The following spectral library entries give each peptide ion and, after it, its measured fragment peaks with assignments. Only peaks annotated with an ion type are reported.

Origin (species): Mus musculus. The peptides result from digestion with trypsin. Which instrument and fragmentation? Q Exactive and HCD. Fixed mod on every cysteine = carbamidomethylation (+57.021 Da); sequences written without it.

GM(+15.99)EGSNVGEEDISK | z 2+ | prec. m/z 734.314
1. (777.361 999) "y7"
2. (205.064 548) "b2"
3. (234.145 519) "y2"
4. (1134.527 273) "y11"
5. (876.415 273) "y8"
6. (1263.556 264) "y12"
7. (1077.503 234) "y10"
8. (462.254 220) "y4"
9. (129.102 206) "y1-H2O"
10. (347.230 187) "y3"
11. (141.066 166) "b2-CH4SO"
12. (591.300 162) "y5"
13. (270.108 137) "b3-CH4SO"
14. (990.462 125) "y9"
15. (334.108 124) "b3"
16. (216.134 116) "y2-H2O"
17. (431.139 115) "int GEED"
18. (277.085 110) "int M(+15.99)E"
Reliability: 0.99

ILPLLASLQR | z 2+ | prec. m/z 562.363
1. (687.415 999) "y6"
2. (183.149 790) "int LP-CO"
3. (211.144 635) "int LP"
4. (897.546 634) "y8"
5. (199.181 428) "a2"
6. (574.326 367) "y5"
7. (449.279 338) "y8 2+"
8. (800.495 267) "y7"
9. (324.229 208) "b3"
10. (175.119 174) "y1"
11. (227.176 160) "b2"
12. (503.296 135) "y4"
Reliability: 0.99